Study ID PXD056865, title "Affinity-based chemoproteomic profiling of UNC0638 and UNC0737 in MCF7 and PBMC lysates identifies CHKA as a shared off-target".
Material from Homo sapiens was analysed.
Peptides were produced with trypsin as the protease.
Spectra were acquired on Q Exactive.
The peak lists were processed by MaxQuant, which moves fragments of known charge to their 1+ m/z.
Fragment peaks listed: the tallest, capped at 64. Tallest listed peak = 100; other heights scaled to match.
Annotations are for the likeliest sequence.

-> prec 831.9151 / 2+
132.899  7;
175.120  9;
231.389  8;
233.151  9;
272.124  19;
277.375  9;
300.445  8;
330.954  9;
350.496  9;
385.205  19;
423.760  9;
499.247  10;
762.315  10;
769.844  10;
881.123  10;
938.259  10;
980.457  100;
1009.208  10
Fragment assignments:
y1 175.120
b2 272.124
b3 385.205
b4 499.247
y8 980.457
Best hit: (carb)-DLLNALPNMFTNTR
Reliability: toss-up, 40%
Measured neutral mass: 1661.816 Da